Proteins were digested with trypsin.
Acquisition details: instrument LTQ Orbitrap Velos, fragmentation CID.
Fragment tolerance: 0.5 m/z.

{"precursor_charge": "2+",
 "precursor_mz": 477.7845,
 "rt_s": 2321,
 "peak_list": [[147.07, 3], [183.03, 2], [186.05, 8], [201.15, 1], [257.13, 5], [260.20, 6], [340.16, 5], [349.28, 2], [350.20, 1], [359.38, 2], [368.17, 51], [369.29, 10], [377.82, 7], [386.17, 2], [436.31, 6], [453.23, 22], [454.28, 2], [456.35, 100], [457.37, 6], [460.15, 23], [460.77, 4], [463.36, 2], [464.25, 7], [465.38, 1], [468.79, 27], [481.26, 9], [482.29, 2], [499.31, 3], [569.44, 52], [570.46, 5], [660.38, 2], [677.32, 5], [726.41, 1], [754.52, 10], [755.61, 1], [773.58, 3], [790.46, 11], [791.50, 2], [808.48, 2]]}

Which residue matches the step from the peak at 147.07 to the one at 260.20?
Observed difference: 113.13. Matching residue: leucine or isoleucine (L/I). Residue mass: 113.08.

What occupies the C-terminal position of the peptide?
Lysine, written K.

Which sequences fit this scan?
EAGQIPVLK [99%]

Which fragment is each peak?
| m/z | ion |
|---|---|
| 456.35 | y4 |
| 569.44 | y5 |
| 368.17 | b4-18 |
| 468.79 | precursor-18^2 |
| 790.46 | b8-18 |
| 369.29 | b4-18+i |
| 754.52 | y7 |
| 481.26 | b5-18 |
| 377.82 | y7^2 |
| 260.20 | y2 |
| 457.37 | y4+i |
| 570.46 | y5+i |
| 677.32 | b7-18 |
| 147.07 | y1 |
| 499.31 | b5 |
| 349.28 | y6^2 |
| 183.03 | b2-18 |
| 386.17 | b4 |
| 201.15 | b2 |
| 755.61 | y7+i |

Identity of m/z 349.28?
At m/z 349.28: y6^2, corresponding to the last 6 residues (QIPVLK), charge 2+.

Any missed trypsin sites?
None.

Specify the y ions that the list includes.
y1, y2, y4, y5, y6 and y7.